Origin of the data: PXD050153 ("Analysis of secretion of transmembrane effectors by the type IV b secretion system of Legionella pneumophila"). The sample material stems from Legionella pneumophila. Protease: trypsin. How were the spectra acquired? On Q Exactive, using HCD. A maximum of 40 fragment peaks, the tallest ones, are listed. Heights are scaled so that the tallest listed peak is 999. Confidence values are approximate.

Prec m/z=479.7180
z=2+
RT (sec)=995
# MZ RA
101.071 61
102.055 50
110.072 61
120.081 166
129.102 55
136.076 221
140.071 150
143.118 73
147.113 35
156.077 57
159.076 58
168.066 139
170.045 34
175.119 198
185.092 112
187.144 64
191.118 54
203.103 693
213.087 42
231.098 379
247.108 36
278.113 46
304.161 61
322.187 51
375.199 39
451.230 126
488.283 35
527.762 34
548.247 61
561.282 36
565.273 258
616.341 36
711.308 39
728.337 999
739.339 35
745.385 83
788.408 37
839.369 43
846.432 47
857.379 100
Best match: TQ[+0.9840]YNFER
Probability correct: 99%
Close rivals: none found
Mass error: +2.3 ppm | Cleavages seen: 6 of 6 | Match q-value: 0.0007 | Observed mass: 957.421 Da | Order not shown by the fragments: none
Explained peaks: 728.337 -> y5, 203.103 -> a2, 231.098 -> b2, 565.273 -> y4, 136.076 -> imm Y, 175.119 -> y1, 120.081 -> imm F, 451.230 -> y3, 857.379 -> y6, 304.161 -> y2, 548.247 -> y4-NH3, 102.055 -> imm E, 278.113 -> internal YN, 839.369 -> y6-H2O, 213.087 -> b2-H2O, 711.308 -> y5-NH3